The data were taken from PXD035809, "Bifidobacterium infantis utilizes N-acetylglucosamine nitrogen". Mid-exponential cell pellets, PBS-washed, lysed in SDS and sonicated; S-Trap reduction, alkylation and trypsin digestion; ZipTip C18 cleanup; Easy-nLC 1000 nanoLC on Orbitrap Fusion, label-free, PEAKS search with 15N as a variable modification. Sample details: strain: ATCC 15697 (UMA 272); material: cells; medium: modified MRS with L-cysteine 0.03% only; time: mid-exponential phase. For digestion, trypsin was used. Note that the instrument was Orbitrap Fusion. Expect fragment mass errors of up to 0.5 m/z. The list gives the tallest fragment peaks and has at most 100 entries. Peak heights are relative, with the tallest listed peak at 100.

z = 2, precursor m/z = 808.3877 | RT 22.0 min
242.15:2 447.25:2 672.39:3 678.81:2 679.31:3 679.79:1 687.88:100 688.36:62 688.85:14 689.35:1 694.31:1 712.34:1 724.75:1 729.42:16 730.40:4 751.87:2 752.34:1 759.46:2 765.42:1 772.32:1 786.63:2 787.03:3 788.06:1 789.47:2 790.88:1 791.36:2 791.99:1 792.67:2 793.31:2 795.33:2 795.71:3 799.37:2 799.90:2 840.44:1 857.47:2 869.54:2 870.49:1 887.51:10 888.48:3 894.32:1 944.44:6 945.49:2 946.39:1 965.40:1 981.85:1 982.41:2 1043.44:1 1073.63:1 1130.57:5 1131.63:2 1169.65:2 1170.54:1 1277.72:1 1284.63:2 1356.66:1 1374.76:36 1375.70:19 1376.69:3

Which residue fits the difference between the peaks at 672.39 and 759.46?
The interval measures 87.07 and matches serine (S), residue mass 87.03.

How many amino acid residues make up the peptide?
Its length is 15 residues.

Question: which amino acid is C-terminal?
It is lysine (K).

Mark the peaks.
y7 729.42
y8 +Q 857.47
y9 +S 944.44
y11 +GE 1130.57
y13 +PF 1374.76
y13^2 687.88
b2 +IQ 242.15
b6 672.39
b7 +S 759.46
b8 +Q 887.51
b11 +PNA 1169.65
y7+i 730.40
b8+i 888.48
y9+i 945.49
y11+i 1131.63
b11+i 1170.54
y13+i 1375.70

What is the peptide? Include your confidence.
  IQPFGESQPNADANK (confidence 0.99)

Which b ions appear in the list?
b2, b6, b7, b8 and b11.